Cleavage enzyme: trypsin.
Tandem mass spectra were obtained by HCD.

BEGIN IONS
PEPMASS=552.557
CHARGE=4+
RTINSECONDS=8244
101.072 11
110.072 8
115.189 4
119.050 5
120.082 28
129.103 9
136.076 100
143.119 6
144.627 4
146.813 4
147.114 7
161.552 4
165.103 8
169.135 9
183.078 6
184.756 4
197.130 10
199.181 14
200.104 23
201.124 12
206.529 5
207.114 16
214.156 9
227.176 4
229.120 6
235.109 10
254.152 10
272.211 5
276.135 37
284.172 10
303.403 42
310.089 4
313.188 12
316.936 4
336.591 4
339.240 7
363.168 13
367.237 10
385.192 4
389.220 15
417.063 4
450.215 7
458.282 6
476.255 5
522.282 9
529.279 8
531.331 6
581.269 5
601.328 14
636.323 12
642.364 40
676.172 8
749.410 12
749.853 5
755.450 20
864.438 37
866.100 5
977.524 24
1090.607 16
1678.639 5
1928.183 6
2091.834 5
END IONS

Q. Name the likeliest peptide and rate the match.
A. FQIPVGIYAQLIDLNTHHK (confidence 99%)

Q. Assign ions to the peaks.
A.
imm Y 136.076
b(6)+ 642.364
y(7)+ 864.438
b(2)+ 276.135
imm F 120.082
y(8)+ 977.524
internal AQ 200.104
b(7)+ 755.450
internal YA-CO 207.114
y(9)+ 1090.607
b(3)+ 389.220
internal LI-CO 199.181
y(10)-NH3++ 601.328
internal YAQ 363.168
y(5)+ 636.323
y(6)+ 749.410
internal ID-CO 201.124
internal AQL 313.188
imm Q 101.072
internal PVG 254.152
internal PV 197.130
y(2)+ 284.172
internal YA 235.109
internal IPVG 367.237
y(1)-H2O+ 129.103
internal PV-CO 169.135
y(4)+ 522.282
imm H 110.072
y(1)+ 147.114
internal ID 229.120
internal IYAQ 476.255
internal LI 227.176

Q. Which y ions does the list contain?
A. y1, y2, y4, y5, y6, y7, y8 and y9.

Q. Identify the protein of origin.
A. Leucine-rich PPR motif-containing protein, mitochondrial (bsf, Q9VJ86), residues 706 to 724.

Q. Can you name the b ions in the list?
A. b2, b3, b6 and b7.